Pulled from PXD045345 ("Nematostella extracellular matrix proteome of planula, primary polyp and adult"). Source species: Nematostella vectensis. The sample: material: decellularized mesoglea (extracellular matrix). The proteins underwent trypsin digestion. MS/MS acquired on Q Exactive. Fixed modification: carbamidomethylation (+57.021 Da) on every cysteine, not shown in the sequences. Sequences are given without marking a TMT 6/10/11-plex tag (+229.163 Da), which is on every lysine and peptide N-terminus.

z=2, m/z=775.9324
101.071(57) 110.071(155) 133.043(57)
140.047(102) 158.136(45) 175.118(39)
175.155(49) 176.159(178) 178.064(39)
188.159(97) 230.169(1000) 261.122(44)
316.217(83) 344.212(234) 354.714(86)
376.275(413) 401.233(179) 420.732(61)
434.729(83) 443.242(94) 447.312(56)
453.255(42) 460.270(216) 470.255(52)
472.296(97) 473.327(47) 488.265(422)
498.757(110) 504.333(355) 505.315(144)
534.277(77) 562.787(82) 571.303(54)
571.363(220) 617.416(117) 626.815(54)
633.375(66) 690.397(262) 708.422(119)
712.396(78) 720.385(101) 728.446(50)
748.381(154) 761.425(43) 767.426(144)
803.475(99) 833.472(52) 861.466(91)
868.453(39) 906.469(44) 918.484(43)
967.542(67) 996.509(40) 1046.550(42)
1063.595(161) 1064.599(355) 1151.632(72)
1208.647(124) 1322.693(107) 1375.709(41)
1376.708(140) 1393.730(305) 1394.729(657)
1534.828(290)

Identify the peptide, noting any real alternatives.
NGSPYLGQEK
Match confidence: very high

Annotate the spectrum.
101.071 -> Imm-Q; 230.169 -> whole tag; 316.217 -> a1; 344.212 -> b1; 376.275 -> y1; 401.233 -> b2; 460.270 -> a3; 470.255 -> b3-H2O; 488.265 -> b3; 505.315 -> y2; 633.375 -> y3; 690.397 -> y4; 720.385 -> a5; 748.381 -> b5; 803.475 -> y5; 833.472 -> a6; 861.466 -> b6; 918.484 -> b7; 1046.550 -> b8; 1063.595 -> y7

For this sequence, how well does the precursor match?
The computed m/z is 775.9326; the error is therefore -0.2 ppm.